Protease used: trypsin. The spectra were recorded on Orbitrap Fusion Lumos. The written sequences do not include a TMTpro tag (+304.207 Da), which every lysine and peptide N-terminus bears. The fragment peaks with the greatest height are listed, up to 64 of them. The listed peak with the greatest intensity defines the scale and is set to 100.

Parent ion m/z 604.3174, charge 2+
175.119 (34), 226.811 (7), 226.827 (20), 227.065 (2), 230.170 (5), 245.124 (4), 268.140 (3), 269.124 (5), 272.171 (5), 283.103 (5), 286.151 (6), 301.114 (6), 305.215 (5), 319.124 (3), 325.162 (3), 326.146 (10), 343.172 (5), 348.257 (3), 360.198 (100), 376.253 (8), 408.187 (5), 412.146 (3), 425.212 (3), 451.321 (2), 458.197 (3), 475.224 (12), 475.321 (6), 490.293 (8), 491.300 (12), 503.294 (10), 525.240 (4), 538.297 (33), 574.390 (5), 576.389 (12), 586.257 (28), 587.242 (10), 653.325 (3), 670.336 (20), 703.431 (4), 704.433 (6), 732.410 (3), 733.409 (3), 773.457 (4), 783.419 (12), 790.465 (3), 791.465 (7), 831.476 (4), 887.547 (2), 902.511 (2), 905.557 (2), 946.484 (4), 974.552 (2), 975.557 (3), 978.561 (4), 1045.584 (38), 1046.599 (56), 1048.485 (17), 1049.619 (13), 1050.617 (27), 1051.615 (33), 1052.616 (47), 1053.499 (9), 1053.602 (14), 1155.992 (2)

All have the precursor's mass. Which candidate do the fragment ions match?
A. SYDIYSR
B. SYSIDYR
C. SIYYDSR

A, namely SYDIYSR. Series b and y, matched ions: 7 for A, 2 for B and 2 for C.

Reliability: 95%
Peak identities: 175.119 [y1]; 245.124 [y2-NH3]; 305.215 [intact tag]; 408.187 [y3-NH3]; 425.212 [y3]; 538.297 [y4]; 653.325 [y5]; 670.336 [b3]; 783.419 [b4]; 946.484 [b5]
Looks chimeric with: AVVESIQR (2+), giving 475.321 [b2]; 503.294 [y4]; 574.390 [b3]; 703.431 [b4]; 790.465 [b5]